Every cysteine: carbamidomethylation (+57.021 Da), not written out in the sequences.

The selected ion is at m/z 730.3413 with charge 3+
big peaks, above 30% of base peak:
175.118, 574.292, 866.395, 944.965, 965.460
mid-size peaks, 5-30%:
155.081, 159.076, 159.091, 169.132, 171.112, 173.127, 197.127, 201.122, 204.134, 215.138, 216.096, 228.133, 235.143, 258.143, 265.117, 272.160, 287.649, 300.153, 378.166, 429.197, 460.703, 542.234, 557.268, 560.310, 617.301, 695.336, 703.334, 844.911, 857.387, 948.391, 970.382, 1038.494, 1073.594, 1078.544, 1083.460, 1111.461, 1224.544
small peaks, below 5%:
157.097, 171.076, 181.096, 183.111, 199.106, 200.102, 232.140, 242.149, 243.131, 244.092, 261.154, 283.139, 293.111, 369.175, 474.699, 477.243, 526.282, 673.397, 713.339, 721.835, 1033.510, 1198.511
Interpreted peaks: y1 +R (175.12); y2 +G (232.14); y5 +TSG (477.24); y6 +P (574.29); y6 2+ (287.65); y7 +E (703.33); y8 +Y (866.40); y9 +V (965.46); y10 +L (1078.54); b9 (948.39); b9 2+ (474.70); b10 +Y (1111.46); b11 +L (1224.54); y6-NH3 (557.27); b7-H2O (713.34); a10 (1083.46); internal GP (155.08); internal VG (157.10); internal PV-CO (169.13); internal PT-CO (171.11); internal PT-H2O (181.10); internal PV (197.13); internal PT (199.11); internal YE-CO (265.12); internal YE (293.11); internal PEHGPV (617.30)
Ranking:
1) NPEHGPVGCYLVYEPTSGGR (confidence 90%)
Modifications: only the fixed ones; Theoretical neutral mass: 2188.0008 Da; Share of listed intensity explained: 55%; Bond coverage: 9 of 19; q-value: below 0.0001; Protein: Immune mapped protein 2 N-terminal domain-containing protein (PTTT1_LOCUS31481, A0A8J9S891); Position in protein: 20-39; Organism: Phaeodactylum tricornutum; Order not shown by the fragments: N1-C9, T16-G18

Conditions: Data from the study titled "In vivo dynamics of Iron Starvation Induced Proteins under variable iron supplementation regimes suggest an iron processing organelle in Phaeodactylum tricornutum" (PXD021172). Source organism: Phaeodactylum tricornutum. Experimental condition: material: cells. The protein sample was treated with trypsin for digestion. Mass spectrometer used: Q Exactive Plus.